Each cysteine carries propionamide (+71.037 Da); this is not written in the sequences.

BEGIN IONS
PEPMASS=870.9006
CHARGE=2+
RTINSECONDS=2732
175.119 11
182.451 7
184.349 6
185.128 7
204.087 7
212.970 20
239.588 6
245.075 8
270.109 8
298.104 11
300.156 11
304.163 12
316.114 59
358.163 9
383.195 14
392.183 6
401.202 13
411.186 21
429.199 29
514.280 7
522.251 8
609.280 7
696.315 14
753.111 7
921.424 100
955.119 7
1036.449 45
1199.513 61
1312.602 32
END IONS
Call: EN(deam)ALLYDPQSSSSSNK
ID confidence: 98%
Runners-up: nothing close
Elemental formula: C72H113N19O31
Calculated mass: 1739.7850 Da
Share of listed intensity explained: 78%
Cleavages seen: 9 of 15
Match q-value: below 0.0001
Protein: Aminopeptidase N (ANPEP, P79098)
Protein's organism: Bos taurus
Residues whose order the peaks leave open: E1-N2, P8-Q9, S12-K16
Ions assigned: [(185.128, "int. AL"), (245.075, "b(2)"), (298.104, "b(3)-H2O"), (300.156, "int. N(deam)AL"), (316.114, "b(3)"), (392.183, "int. LYD"), (401.202, "a(4)"), (411.186, "b(4)-H2O"), (429.199, "b(4)"), (522.251, "y(5)"), (609.280, "y(6)"), (696.315, "y(7)"), (921.424, "y(9)"), (1036.449, "y(10)"), (1199.513, "y(11)"), (1312.602, "y(12)")]

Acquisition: This sample is of Bos taurus origin. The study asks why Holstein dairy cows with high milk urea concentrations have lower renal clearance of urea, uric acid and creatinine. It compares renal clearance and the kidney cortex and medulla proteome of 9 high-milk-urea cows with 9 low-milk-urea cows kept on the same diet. Conditions of this sample: strain: German Holstein; material: kidney cortex and medulla; medium: total mixed ration, 15% crude protein. Enzyme: trypsin. Measurements were performed with Q Exactive HF as the instrument.